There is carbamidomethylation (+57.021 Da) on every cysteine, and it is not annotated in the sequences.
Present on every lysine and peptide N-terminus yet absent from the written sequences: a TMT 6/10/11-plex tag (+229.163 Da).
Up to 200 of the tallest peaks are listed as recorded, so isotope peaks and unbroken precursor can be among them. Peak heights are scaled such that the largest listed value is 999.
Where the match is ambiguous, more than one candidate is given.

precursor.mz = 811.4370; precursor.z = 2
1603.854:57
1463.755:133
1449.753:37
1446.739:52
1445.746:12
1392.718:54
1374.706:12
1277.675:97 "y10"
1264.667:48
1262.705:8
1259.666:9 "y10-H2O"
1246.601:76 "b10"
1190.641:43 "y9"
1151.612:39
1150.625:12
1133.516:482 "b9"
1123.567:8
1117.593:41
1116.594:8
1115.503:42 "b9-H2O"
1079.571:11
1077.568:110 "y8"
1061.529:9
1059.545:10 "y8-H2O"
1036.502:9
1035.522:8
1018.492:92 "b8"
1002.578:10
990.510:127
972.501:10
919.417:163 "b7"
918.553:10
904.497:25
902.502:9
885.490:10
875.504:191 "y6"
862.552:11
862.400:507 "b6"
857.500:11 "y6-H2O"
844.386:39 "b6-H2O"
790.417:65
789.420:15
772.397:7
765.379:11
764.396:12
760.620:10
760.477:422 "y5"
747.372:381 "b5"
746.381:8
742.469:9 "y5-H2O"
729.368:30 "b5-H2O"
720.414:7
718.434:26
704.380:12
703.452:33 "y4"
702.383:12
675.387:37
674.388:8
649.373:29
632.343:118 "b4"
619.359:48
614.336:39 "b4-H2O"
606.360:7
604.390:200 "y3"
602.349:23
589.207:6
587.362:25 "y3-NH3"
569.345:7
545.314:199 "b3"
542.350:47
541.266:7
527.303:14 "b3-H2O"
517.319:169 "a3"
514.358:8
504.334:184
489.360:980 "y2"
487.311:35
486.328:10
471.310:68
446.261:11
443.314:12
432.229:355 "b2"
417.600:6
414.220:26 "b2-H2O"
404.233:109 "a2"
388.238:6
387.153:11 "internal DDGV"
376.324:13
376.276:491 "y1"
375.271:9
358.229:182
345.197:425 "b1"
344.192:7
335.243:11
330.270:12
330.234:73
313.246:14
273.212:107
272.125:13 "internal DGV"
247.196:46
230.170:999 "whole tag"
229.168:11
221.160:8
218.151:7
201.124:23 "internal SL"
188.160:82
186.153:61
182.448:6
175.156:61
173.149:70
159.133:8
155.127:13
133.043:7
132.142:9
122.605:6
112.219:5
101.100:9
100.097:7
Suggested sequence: DSLSDDGVDLK, probability 99%
Monoisotopic mass: 1620.8612 Da; Precursor mass error: -1.1 ppm; Share of listed intensity explained: 75%; Cleavages seen: 10 of 10; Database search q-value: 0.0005; Protein match: Tyrosine-protein kinase Lyn (LYN, P07948); Position in protein: 10-20; Measured neutral mass: 1620.859 Da

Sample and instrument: The biological material was derived from Homo sapiens. Experimental condition: material: lysate mix of HEK293, K-562, HepG2 cells and placenta; method: kinobeads pull-down, TMT labelled. For digestion, trypsin was used.